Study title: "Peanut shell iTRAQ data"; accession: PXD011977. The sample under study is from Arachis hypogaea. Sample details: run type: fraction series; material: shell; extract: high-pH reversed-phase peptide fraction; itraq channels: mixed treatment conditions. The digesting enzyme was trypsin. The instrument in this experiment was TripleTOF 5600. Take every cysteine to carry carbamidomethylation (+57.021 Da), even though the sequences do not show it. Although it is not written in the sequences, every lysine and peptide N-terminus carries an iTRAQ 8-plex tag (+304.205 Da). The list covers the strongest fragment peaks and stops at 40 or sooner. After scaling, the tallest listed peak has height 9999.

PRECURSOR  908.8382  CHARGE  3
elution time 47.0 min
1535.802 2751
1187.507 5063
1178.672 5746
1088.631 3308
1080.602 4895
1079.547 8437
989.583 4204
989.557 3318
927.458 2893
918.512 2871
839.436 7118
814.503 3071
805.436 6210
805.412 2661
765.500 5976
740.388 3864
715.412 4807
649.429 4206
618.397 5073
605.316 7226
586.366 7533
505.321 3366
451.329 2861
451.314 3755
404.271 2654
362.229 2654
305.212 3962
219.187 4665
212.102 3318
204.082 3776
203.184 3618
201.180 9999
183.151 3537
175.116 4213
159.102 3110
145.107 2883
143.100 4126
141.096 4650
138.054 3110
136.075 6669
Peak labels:
451.314,y1 +K
805.436,b5
918.512,b6 +I
989.557,b7 +A
1088.631,b8 +V
305.212,tag ion
Peptide: VSNAEIAVLDNDLGSIETQK (confidence 90%)
Modified residues: only the fixed ones
Calculated mass: 2723.4803 Da
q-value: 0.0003
Neutral mass: 2723.493 Da
Residues whose order the peaks leave open: V1-E5, L9-Q19